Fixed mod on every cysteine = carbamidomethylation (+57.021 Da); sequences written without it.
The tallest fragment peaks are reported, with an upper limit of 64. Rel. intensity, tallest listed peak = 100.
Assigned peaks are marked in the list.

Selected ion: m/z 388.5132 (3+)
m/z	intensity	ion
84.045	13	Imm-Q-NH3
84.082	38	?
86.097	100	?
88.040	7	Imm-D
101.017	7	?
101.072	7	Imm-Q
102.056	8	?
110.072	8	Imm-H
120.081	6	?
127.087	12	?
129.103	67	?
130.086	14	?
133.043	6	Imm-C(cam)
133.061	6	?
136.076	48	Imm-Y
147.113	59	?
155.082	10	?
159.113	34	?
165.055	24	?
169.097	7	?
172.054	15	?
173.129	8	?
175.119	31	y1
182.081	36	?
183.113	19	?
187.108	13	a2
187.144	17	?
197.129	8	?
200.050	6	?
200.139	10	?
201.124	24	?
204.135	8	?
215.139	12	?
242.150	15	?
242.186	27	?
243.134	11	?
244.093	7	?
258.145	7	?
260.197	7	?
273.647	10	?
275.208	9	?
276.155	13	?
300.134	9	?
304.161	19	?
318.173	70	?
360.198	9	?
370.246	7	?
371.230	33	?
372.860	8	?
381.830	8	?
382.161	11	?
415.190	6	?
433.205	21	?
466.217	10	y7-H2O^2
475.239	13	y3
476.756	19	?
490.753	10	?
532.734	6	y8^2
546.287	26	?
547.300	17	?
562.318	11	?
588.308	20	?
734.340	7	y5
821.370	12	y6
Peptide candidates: {"VDQSCVYHR": 0.90}
Formula: C48H74N16O16S; Theoretical neutral mass: 1162.5189 Da; Mass error: -1.0 ppm; Share of listed intensity explained: 16%; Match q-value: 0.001; Species: Saccharomyces cerevisiae; Observed mass: 1162.518 Da; Residues the ladder does not order: D2-Q3, C5-V6, Y7-H8

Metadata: Derived from Saccharomyces cerevisiae. Experimental condition: treatment: anti-FLAG pull-down (bait Xrn1-FLAG); extract: SDS-PAGE in-gel tryptic digest. Proteolytic enzyme: trypsin. Instrument: Q Exactive (fragmentation by HCD).